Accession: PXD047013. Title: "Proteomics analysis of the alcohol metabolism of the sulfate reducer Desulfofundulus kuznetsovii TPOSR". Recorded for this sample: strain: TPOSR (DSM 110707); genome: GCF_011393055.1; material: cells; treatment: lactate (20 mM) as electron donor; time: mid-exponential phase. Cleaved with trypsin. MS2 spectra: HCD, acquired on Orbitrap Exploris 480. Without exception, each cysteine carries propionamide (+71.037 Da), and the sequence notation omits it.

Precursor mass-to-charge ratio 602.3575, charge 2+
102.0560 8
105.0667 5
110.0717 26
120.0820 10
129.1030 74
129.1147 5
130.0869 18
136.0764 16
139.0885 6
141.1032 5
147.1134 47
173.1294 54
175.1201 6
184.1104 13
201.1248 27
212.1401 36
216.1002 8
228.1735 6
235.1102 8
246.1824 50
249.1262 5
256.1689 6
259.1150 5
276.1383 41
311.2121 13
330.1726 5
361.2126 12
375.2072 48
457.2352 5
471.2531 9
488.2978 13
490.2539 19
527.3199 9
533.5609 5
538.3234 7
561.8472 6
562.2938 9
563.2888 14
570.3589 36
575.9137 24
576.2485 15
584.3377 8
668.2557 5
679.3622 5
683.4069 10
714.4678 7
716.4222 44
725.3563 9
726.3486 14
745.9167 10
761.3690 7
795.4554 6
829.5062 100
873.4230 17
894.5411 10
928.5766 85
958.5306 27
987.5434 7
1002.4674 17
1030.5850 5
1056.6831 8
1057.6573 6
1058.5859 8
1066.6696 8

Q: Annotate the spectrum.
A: y(1) 147.1134; y(2) 246.1824; y(3) 361.2126; y(4) 490.2539; y(6) 716.4222; y(7) 829.5062; y(8) 928.5766; y(9) 1056.6831; b(2) 276.1383; b(3) 375.2072; b(4) 488.2978; b(6) 714.4678; b(8) 958.5306; y(1)-H2O 129.1030; y(1)-NH3 130.0869; y(2)-H2O 228.1735; b(2)-CH4SO 212.1401; b(2)-NH3 259.1150; b(3)-CH4SO 311.2121; b(8)-NH3++ 471.2531; precursor-CH4SO++ 570.3589; int(LEDV) 457.2352; E immonium 102.0560

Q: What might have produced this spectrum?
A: M[Oxidation]KVILLEDVK
Estimated confidence: 0.99

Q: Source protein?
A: Large ribosomal subunit protein bL9 (rplI, A0A1M6D412, Desulfofundulus thermosubterraneus), residues 1 to 10.